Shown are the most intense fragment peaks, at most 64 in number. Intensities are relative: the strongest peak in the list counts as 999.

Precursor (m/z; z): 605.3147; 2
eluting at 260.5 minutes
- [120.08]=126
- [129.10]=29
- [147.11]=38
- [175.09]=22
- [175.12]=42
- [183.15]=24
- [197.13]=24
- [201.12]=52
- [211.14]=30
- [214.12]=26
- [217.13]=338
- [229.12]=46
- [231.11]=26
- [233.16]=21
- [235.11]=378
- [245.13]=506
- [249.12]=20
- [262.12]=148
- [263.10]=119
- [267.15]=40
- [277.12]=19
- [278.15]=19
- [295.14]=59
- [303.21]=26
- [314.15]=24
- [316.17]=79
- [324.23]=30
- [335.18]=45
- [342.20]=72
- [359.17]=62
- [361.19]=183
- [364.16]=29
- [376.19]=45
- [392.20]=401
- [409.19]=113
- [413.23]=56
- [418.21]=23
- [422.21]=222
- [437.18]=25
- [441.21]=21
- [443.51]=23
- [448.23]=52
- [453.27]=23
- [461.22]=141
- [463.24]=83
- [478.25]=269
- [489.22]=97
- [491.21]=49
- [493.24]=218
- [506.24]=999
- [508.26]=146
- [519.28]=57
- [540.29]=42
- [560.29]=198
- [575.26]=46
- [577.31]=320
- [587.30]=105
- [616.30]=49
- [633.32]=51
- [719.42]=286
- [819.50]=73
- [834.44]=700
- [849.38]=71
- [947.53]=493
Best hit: DFLDIIASGMK (confidence 99%)
Molecular formula: C54H88N12O17S
Monoisotopic mass: 1208.6111 Da
Precursor mass error: +3.1 ppm
Matched intensity: 35%
Bonds covered: 8 of 10
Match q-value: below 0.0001
Protein match: Triosephosphate isomerase (BN1205_066900, B9PMJ9)
Residues: 240-250
Species: Toxoplasma gondii
Measured neutral mass: 1208.615 Da
Residues whose order the peaks leave open: D1-F2
Annotated peaks: 147.11: y1 | 278.15: y2 | 335.18: y3 | 422.21: y4 | 493.24: y5 | 719.42: y7 | 834.44: y8 | 947.53: y9 | 263.10: b2 | 376.19: b3 | 491.21: b4 | 129.10: y1-H2O | 235.11: a2 | 342.20: LDI internal | 120.08: imm. F

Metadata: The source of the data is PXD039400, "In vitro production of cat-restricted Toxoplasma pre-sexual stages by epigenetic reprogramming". Species listed for the study: Homo sapiens and Toxoplasma gondii RH. Sample details: strain: RH AP2XII-1 mAID / AP2XI-2 mAID; material: infected human foreskin fibroblast cells; genotype: AP2XII-1 and AP2XI-2 conditional double knockdown (auxin-inducible degron); treatment: indole-3-acetic acid (AP2 depletion); time: 48 h; medium: DMEM with 10% fetal bovine serum. Protein cleavage by trypsin. Instrument: Q Exactive HF.